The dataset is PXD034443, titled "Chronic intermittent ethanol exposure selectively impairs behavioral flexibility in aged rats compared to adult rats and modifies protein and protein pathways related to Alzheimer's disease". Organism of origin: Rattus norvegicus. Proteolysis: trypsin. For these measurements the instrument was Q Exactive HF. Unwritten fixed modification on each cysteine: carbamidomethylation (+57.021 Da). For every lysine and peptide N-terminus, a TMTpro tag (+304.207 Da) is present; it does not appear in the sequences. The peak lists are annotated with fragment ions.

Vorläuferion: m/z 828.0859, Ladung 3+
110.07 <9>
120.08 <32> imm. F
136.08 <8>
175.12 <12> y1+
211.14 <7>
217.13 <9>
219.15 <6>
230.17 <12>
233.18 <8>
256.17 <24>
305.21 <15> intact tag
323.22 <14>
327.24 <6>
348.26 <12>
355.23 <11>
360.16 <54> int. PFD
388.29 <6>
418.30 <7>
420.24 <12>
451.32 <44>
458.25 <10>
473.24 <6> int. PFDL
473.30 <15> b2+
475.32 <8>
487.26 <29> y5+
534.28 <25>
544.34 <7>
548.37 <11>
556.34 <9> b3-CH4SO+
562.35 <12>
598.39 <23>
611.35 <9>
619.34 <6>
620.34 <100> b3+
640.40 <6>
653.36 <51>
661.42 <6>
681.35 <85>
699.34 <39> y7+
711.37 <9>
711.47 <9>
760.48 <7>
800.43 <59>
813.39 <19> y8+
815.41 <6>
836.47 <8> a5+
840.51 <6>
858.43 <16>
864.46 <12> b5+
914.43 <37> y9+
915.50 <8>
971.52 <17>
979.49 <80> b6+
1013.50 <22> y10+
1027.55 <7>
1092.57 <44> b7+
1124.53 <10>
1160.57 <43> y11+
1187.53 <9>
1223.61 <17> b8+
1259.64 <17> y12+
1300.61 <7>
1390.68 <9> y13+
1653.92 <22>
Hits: {"PAM(ox)PFDLMVFVTNPDGSPAR": 0.99}
Modifications: oxidation on M3
Monoisotopic mass: 2481.2357 Da
Precursor mass error: +0.1 ppm
Intensity explained: 49%
From protein: Complement C3 (C3, P01026)
Observed mass: 2481.236 Da